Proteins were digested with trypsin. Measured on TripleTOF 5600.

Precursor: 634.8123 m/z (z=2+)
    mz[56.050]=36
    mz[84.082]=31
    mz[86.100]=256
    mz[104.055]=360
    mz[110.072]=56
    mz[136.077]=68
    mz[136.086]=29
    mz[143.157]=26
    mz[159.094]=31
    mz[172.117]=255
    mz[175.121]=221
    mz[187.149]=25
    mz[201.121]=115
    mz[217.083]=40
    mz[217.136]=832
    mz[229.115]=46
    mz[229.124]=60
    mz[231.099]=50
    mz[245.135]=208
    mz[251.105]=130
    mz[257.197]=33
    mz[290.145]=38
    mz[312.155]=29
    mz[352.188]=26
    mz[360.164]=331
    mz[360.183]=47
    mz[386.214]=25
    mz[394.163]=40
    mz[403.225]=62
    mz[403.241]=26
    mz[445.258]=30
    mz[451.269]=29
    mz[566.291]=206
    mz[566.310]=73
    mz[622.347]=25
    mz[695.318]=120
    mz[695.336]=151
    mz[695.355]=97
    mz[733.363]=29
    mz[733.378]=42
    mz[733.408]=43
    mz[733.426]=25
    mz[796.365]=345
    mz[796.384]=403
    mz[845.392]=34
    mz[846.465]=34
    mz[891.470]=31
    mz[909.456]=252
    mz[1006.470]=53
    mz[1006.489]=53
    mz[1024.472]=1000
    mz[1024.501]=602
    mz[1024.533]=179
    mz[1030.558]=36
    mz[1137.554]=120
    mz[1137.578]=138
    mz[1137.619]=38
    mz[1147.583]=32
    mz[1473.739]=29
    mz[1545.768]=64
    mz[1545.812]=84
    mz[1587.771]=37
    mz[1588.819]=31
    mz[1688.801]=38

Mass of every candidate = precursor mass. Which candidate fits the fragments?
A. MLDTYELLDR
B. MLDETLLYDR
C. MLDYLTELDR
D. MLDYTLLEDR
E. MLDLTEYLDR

(E)

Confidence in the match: confident, 99%
Annotation:
ion	m/z
a2	217.136
y8	1024.501
y6	796.384
Imm-M	104.055
b3	360.164
y7	909.456
y1	175.121
b2	245.135
y4	566.291
y5	695.336
y9	1137.578
Imm-Y	136.077
y3	403.225
y8-H2O	1006.489
internal TE	231.099
internal TEY	394.163
y2	290.145
y7-H2O	891.470